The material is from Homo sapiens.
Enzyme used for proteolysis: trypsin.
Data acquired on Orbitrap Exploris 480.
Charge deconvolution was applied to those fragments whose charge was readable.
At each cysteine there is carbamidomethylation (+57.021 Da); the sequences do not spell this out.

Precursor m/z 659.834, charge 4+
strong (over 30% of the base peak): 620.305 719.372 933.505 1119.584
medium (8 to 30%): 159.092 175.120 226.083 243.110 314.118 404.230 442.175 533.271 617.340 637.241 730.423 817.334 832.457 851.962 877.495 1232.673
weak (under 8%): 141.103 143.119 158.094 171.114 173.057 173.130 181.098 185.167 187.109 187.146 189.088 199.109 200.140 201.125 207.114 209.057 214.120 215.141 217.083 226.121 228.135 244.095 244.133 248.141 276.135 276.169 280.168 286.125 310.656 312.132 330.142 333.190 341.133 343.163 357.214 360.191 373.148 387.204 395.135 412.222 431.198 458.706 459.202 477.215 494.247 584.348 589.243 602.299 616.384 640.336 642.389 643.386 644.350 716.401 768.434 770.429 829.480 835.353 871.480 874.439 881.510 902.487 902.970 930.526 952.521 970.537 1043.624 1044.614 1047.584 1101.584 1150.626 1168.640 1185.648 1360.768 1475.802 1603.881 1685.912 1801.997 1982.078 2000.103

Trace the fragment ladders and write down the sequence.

Precursor neutral mass is 2635.307 Da (m/z 659.834, charge state 4+).

y ladder (C-terminus first), start = water + proton (19.018):
y1 175.120: +156.102 = R
y2 276.169: +101.049 = T
y3 404.230: +128.061 = Q
y4 533.271: +129.041 = E
y5 620.305: +87.034 = S
y6 719.372: +99.067 = V
y7 832.457: +113.085 = L/I
y8 933.505: +101.048 = T
y9 1119.584: +186.079 = W
y10 1232.673: +113.089 = L/I
y11 1360.768: +128.095 = K
y12 1475.802: +115.034 = D
y? 1801.997: +326.195 = unidentified residues
y? 2000.103: +198.106 = a gap consistent with P + T
Gap between the last y ion and the whole peptide (MH+): 636.21 = unidentified residues

b ions, from the N-terminus, starting at a proton (1.007):
b2 243.110: +242.103 = a gap consistent with N + Q
b3 330.142: +87.032 = S
b4 477.215: +147.073 = F
b5 637.241: +160.026 = C(+57.02)
b7 835.353: +198.112 = a gap consistent with P + T

Combined: <gap 242.103>SFC<gap 198.112><gap 326.195>DKLWTLVSEQTR. These steps give only the mass of each gap. L = Leu or Ile.

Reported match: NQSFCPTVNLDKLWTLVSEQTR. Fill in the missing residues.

NQ weighs 242.102, for the gap of 242.103.
PT weighs 198.100, for the gap of 198.112.
VNL weighs 326.195, for the gap of 326.195.
Calculated mass 2635.306 Da; observed 2635.307 Da.

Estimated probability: 0.99
Interpreted peaks:
y1-NH3 158.094
W immonium 159.092
int(PT-CO) 171.114
int(TV-CO) 173.130
y1 175.120
int(PT-H2O) 181.098
int(VS) 187.109
int(TL-CO) 187.146
int(SE-CO) 189.088
int(PT) 199.109
int(NL-CO) 200.140
int(TV) 201.125
int(VN) 214.120
int(TL) 215.141
int(SE) 217.083
b2-NH3 226.083
int(NL) 228.135
b2 243.110
int(DK) 244.133
y2 276.169
y5++ 310.656
b3-H2O 312.132
b3 330.142
int(NLD) 343.163
int(LDK) 357.214
y6++ 360.191
y3-NH3 387.204
y3 404.230
int(PTVN) 412.222
b4-H2O 459.202
b4 477.215
y4 533.271
y5-H2O 602.299
y5 620.305
b5 637.241
int(PTVNLD) 640.336
y6 719.372
b7-H2O 817.334
y7 832.457
b7 835.353
y14++ 851.962
y8 933.505
y9-H2O 1101.584
y9 1119.584
y10 1232.673
y11 1360.768
y12 1475.802
y14-NH3 1685.912
y15 1801.997
y17-H2O 1982.078
y17 2000.103